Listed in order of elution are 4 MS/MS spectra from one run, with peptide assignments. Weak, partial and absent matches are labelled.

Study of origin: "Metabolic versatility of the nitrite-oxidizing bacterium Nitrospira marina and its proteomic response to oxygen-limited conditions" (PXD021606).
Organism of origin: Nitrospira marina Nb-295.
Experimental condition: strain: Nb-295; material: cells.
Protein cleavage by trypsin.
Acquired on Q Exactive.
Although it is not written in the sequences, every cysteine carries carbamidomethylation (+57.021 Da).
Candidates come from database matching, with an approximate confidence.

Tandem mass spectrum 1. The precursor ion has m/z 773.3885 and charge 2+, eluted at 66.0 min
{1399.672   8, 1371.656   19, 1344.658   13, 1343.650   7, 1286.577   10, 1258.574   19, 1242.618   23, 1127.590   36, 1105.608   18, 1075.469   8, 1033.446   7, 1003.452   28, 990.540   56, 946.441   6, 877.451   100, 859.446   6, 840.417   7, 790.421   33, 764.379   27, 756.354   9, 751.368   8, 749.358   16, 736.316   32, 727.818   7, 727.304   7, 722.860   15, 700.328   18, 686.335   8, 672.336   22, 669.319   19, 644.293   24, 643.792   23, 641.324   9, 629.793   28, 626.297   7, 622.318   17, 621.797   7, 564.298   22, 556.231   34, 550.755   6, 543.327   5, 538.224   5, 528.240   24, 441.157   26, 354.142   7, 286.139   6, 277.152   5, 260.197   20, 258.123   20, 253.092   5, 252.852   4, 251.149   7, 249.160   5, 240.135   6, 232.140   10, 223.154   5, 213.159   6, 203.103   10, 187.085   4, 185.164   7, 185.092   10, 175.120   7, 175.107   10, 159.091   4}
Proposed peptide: none found

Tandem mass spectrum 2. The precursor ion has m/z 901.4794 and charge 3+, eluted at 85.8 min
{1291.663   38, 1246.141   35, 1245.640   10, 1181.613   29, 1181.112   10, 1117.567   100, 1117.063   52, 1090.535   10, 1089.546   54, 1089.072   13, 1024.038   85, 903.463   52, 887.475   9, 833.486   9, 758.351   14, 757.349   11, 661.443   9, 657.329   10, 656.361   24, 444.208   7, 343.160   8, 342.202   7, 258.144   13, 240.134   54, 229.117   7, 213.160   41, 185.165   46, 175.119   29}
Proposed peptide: LVEKGEPVGVIAAQSIGEPGTQLTMR with a sodium ion in place of a proton (+21.982 Da) (unlocalised), about even, 40%; or another sequence or form, about even, 60%
Matched peaks:
y(1)	175.119
y(8)	903.463
y(20)^2	1024.038
y(22)^2	1117.063
y(23)^2	1181.112
y(24)^2	1245.640
b(2)	213.160
b(3)	342.202
b(6)	656.361
a(2)	185.165
int VE	229.117
int EK-18	240.134
int EK	258.144
int EKGE	444.208
y(22)^2 M+1	1117.567

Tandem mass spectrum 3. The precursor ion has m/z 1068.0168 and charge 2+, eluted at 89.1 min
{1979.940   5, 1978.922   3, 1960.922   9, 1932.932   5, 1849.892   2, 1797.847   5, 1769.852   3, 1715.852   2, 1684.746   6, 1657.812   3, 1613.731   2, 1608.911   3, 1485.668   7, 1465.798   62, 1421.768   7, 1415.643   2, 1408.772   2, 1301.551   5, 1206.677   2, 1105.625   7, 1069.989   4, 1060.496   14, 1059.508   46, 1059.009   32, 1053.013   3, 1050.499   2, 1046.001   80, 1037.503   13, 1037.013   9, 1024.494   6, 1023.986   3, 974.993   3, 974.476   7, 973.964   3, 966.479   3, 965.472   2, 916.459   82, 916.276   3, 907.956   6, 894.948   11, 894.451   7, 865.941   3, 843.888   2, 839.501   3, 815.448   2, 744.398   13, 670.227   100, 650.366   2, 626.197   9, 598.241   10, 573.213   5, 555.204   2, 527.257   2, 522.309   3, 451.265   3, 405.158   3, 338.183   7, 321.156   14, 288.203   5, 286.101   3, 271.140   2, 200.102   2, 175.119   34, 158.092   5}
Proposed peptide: TSDTAGDGTTTATVLAQAIYR and a sodium ion in place of a proton (+21.982 Da), position not fixed by the fragments, highly likely, 90%
Matched peaks:
y(1)	175.119
y(2)	338.183
y(3)	451.265
y(4)	522.309
y(5)	650.366
y(10)	1105.625
y(11)	1206.677
y(13)	1408.772
y(14)	1465.798
y(17)^2	865.941
y(18)^2	916.459
y(19)^2	973.964
b(4)	405.158
b(7)	670.227
b(14)	1301.551
b(16)	1485.668
b(17)	1613.731
b(18)	1684.746
b(19)	1797.847
b(20)	1960.922
y(1)-17	158.092
y(2)-17	321.156
y(18)-17^2	907.956
y(19)-17^2	965.472
b(3)-18	286.101
a(19)	1769.852
precursor-18^2	1059.009
precursor-17^2	1059.508
int AQ	200.102
int AQA	271.140

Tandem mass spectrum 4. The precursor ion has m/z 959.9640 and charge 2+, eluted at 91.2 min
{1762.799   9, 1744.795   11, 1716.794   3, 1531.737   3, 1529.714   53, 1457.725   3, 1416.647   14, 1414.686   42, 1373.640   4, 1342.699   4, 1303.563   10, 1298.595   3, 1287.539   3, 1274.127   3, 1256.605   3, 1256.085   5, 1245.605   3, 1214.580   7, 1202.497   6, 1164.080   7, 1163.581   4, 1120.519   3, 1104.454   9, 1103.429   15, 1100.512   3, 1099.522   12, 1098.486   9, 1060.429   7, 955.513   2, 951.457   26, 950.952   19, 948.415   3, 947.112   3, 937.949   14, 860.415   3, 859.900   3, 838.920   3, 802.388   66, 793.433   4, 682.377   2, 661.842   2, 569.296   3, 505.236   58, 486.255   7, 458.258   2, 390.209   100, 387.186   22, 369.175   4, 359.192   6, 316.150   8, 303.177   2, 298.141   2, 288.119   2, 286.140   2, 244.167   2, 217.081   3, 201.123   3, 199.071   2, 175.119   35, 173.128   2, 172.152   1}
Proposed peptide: unknown